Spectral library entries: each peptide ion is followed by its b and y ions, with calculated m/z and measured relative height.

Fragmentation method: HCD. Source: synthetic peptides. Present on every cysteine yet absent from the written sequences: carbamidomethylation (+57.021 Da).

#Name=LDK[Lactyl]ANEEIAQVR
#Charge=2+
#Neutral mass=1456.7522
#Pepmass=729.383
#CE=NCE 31
mz|Rel. Int.|Annotation
958.495|999|y8
1029.532|826|y9
429.234|681|b3
473.283|541|y4
715.410|497|y6
175.119|417|y1
586.367|414|y5
844.452|339|y7
402.246|196|y3
274.187|192|y2
500.271|124|b4
229.118|117|b2
615.328|92|y10++
1229.648|76|y10
743.357|70|b6
1344.675|59|y11
614.314|48|b5
985.484|31|b8
872.400|23|b7
358.208|15|y6++
372.182|13|b6++
672.841|10|y11++
642.328|6|b11++
1056.521|5|b9
493.245|4|b8++
$$$$

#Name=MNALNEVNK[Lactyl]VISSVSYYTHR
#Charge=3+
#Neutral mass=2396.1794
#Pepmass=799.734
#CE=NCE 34
mz|Rel. Int.|Annotation
1212.601|999|y10
1099.517|996|y9
246.091|760|b2
317.128|742|b3
826.384|623|y6
175.119|609|y1
1311.669|329|y11
1012.485|304|y8
739.352|222|y5
925.453|210|y7
576.289|145|y4
413.226|135|y3
1625.828|128|y13
1511.785|108|y12
312.178|87|y2
543.766|81|b9++
1086.525|78|b9
927.473|57|y15++
207.116|51|y3++
430.212|46|b4
$$$$

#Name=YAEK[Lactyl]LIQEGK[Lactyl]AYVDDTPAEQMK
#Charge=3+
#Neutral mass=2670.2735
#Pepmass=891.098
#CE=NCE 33
mz|Rel. Int.|Annotation
703.344|999|y6
136.075|820|imm(Y)
1034.446|732|y9
1133.514|500|y10
1296.578|369|y11
677.350|368|b5
147.113|345|y1
804.392|322|y7
1047.536|282|b8
235.108|255|b2
790.435|243|b6
564.266|213|b4
406.212|169|y3
1104.557|164|b9
535.254|160|y4
919.419|155|y8
1367.615|125|y12
1375.710|108|b11
$$$$

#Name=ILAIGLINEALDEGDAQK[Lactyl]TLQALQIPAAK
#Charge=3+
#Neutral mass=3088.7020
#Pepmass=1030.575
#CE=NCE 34
mz|Rel. Int.|Annotation
386.240|999|y4
468.318|212|b5
499.324|175|y5
298.213|173|b3
581.402|138|b6
218.150|132|y2
227.175|132|b2
811.504|131|y8
1153.694|117|y11
740.466|103|y7
939.562|96|y9
1052.646|77|y10
627.382|76|y6
289.187|61|y3
1008.609|56|b10
1353.810|51|y12
694.486|49|b7
937.572|48|b9
147.113|48|y1
411.297|29|b4
1481.869|19|y13
1236.720|18|b12
1121.693|18|b11
808.529|14|b8
1365.762|12|b13
1537.811|9|b15
314.195|9|y6++
1736.906|8|b17
$$$$

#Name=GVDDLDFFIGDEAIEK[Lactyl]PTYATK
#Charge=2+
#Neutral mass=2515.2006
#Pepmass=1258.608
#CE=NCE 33
mz|Rel. Int.|Annotation
680.361|999|y6
880.477|235|y7
1494.732|211|y13
1009.520|147|y8
482.261|126|y4
615.262|114|b6
319.198|114|y3
387.151|108|b4
157.097|84|b2
1607.816|81|y14
1122.604|79|y9
762.330|75|b7
248.160|75|y2
1193.641|68|y10
500.235|63|b5
272.124|61|b3
1322.684|54|y11
909.399|46|b8
583.309|40|y5
1437.711|40|y12
1754.885|39|y15
147.113|35|y1
1022.483|13|b9
1901.953|10|y16
1185.555|4|b21++
804.412|4|y14++
1079.504|4|b10
1394.611|3|b13
$$$$